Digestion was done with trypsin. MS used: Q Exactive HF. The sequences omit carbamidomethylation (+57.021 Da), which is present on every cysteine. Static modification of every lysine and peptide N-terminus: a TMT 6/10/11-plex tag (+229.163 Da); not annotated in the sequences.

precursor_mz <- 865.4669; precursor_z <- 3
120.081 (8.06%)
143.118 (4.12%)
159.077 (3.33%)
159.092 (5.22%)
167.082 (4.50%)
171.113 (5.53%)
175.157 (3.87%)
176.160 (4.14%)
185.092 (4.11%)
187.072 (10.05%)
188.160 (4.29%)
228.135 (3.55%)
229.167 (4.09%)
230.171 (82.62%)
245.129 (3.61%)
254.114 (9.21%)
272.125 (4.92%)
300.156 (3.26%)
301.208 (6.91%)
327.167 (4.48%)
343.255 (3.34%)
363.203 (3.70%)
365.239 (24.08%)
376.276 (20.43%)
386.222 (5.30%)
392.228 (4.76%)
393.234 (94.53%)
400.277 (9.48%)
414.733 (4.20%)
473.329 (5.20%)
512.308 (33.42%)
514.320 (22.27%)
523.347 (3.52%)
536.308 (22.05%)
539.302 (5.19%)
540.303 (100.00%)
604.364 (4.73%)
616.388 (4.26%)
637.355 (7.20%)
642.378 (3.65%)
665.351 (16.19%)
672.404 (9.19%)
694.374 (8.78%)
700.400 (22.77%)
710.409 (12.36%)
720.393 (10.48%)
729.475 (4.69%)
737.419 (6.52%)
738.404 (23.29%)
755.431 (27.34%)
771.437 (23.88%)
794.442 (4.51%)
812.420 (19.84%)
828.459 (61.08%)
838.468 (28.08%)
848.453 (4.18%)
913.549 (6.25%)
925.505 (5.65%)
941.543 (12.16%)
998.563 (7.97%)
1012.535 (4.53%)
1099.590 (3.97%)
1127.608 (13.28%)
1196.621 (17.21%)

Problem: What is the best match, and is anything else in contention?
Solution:
1. AVNWAGIGELSAPSSLFECK (0.99)

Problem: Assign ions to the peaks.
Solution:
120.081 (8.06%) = imm(F)
143.118 (4.12%) = unknown
159.077 (3.33%) = unknown
159.092 (5.22%) = imm(W)
167.082 (4.50%) = unknown
171.113 (5.53%) = unknown
175.157 (3.87%) = unknown
176.160 (4.14%) = unknown
185.092 (4.11%) = unknown
187.072 (10.05%) = unknown
188.160 (4.29%) = unknown
228.135 (3.55%) = internal GIG
229.167 (4.09%) = unknown
230.171 (82.62%) = cleaved tag
245.129 (3.61%) = unknown
254.114 (9.21%) = internal PSS-18
272.125 (4.92%) = internal PSS
300.156 (3.26%) = internal IGE
301.208 (6.91%) = b1
327.167 (4.48%) = unknown
343.255 (3.34%) = unknown
363.203 (3.70%) = unknown
365.239 (24.08%) = unknown
376.276 (20.43%) = y1
386.222 (5.30%) = unknown
392.228 (4.76%) = unknown
393.234 (94.53%) = unknown
400.277 (9.48%) = b2
414.733 (4.20%) = unknown
473.329 (5.20%) = unknown
512.308 (33.42%) = unknown
514.320 (22.27%) = b3
523.347 (3.52%) = unknown
536.308 (22.05%) = y2
539.302 (5.19%) = unknown
540.303 (100.00%) = unknown
604.364 (4.73%) = unknown
616.388 (4.26%) = unknown
637.355 (7.20%) = unknown
642.378 (3.65%) = unknown
665.351 (16.19%) = y3
672.404 (9.19%) = a4
694.374 (8.78%) = unknown
700.400 (22.77%) = b4
710.409 (12.36%) = unknown
720.393 (10.48%) = unknown
729.475 (4.69%) = unknown
737.419 (6.52%) = unknown
738.404 (23.29%) = unknown
755.431 (27.34%) = unknown
771.437 (23.88%) = b5
794.442 (4.51%) = unknown
812.420 (19.84%) = y4
828.459 (61.08%) = b6
838.468 (28.08%) = unknown
848.453 (4.18%) = unknown
913.549 (6.25%) = a7
925.505 (5.65%) = y5
941.543 (12.16%) = b7
998.563 (7.97%) = b8
1012.535 (4.53%) = y6
1099.590 (3.97%) = unknown
1127.608 (13.28%) = b9
1196.621 (17.21%) = y8

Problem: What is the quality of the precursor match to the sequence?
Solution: By calculation the m/z is 865.4611, which means an error of +6.6 ppm.